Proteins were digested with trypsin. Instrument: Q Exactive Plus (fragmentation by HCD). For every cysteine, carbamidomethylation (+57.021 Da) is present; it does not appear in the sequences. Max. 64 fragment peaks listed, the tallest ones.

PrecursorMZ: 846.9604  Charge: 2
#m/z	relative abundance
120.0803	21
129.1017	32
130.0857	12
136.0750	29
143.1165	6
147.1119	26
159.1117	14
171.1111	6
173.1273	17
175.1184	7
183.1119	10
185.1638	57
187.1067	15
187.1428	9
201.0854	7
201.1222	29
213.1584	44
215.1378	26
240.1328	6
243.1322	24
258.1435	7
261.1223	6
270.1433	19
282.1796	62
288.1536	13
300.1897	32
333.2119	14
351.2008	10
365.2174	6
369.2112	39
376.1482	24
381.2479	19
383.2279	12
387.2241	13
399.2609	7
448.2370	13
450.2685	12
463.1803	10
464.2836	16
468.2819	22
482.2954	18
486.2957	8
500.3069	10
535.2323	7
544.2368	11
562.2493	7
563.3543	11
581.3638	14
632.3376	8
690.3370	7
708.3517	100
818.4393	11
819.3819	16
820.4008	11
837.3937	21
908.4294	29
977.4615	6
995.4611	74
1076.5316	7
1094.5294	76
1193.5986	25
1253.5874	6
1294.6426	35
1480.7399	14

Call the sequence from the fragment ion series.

From precursor m/z 846.9604 and charge 2+, the neutral mass comes to 1691.906 Da.

y fragments, read from the C-terminus, starting with one water and one proton (19.018):
y1 147.1119: +128.0941 = K
y3 333.2119: +186.1000 = a mass that would fit S + V
y4 448.2370: +115.0251 = D
y6 708.3517: +260.1147 = a mass that would fit L/I + M(+15.99), or P + Y
y7 837.3937: +129.0420 = E
y8 908.4294: +71.0357 = A
y9 995.4611: +87.0317 = S
y10 1094.5294: +99.0683 = V
y11 1193.5986: +99.0692 = V
y12 1294.6426: +101.0440 = T
y(n) 1480.7399: +186.0973 = a mass that would fit W, or S + V
Subtract the last y ion from the whole peptide (MH+): 212.17 = a stretch of undetermined residues

b series, read from the N-terminus, beginning at a proton (1.007):
b2 213.1584: +212.1511 = a mass that would fit L/I + V
b3 300.1897: +87.0313 = S
b4 399.2609: +99.0712 = V
b5 500.3069: +101.0460 = T

The steps fix <gap 212.1511>SVTVVSAE<gap 260.1147>D<gap 186.1000>K, where a mass stands for residues that they leave open.

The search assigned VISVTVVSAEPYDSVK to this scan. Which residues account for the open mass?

- VI: calculated 212.152, observed 212.1511
- PY: calculated 260.116, observed 260.1147
- SV: calculated 186.100, observed 186.1000
The whole peptide comes to 1691.898 Da, against 1691.906 measured.

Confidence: 0.99
Labelled peaks:
129.10 → y1-H2O
130.09 → y1-NH3
136.08 → imm(Y)
147.11 → y1
159.11 → SV-CO internal
173.13 → IS-CO internal
183.11 → IS-H2O internal
185.16 → a2
187.11 → SV internal
201.09 → AE internal
201.12 → IS internal
213.16 → b2
240.13 → VSA-H2O internal
258.14 → VSA internal
261.12 → PY internal
270.14 → SVT-H2O internal
282.18 → b3-H2O
288.15 → SVT internal
300.19 → b3
333.21 → y3
376.15 → PYD internal
381.25 → b4-H2O
387.22 → SVTV internal
399.26 → b4
448.24 → y4
463.18 → PYDS internal
482.30 → b5-H2O
500.31 → b5
562.25 → PYDSV internal
581.36 → b6-H2O
690.34 → y6-H2O
708.35 → y6
819.38 → y7-H2O
837.39 → y7
908.43 → y8
995.46 → y9
1094.53 → y10
1193.60 → y11
1294.64 → y12
1480.74 → y14